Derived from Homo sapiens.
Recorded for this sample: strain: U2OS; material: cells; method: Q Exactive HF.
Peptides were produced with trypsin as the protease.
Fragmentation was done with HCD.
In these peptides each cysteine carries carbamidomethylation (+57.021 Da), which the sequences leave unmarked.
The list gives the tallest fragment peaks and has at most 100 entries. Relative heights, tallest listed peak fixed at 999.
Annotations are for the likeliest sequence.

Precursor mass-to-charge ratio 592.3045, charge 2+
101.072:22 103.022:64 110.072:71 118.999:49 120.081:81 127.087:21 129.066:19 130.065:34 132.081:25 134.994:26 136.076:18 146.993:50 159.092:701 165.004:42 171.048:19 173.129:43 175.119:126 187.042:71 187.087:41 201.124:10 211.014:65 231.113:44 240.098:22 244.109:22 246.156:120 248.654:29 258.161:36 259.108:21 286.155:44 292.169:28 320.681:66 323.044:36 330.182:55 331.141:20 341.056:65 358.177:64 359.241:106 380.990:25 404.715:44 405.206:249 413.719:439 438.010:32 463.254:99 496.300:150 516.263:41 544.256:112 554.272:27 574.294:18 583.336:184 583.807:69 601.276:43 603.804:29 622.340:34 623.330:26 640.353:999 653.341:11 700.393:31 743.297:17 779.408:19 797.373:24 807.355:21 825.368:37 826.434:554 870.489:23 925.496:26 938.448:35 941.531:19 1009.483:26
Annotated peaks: y1 = 175.12 | y2 = 246.16 | y3 = 359.24 | y4 = 496.30 | y5 = 583.34 | y5++ = 292.17 | y6 = 640.35 | y6++ = 320.68 | y7 = 826.43 | y7++ = 413.72 | y8 = 925.50 | y8++ = 463.25 | b2 = 259.11 | b3 = 358.18 | b4 = 544.26 | b5 = 601.28 | b7 = 825.37 | b8 = 938.45 | b9 = 1009.48 | y6-H2O = 622.34 | y6-NH3 = 623.33 | y7-H2O++ = 404.72 | y7-NH3++ = 405.21 | b7-H2O = 807.36 | a2 = 231.11 | a3 = 330.18 | a4 = 516.26 | a7 = 797.37 | int WG = 244.11 | int VW-CO = 258.16 | int VW = 286.16 | int WGS = 331.14 | immonium Q = 101.07 | immonium H = 110.07 | immonium F = 120.08 | immonium W = 159.09
Rank 1: [Gln->pyro-Glu]-QFVWGSHLAR (confidence 99%)
Modifications: cyclisation to pyroglutamate on the N-terminus | Chemical formula: C56H78N16O13 | Calculated mass: 1182.5934 Da | Precursor error: +0.9 ppm | Protein: Zinc finger protein 641 (ZNF641, Q96N77) | Protein's organism: Homo sapiens | Precursor neutral mass: 1182.594 Da | Stretches of unproven order: Q1-F2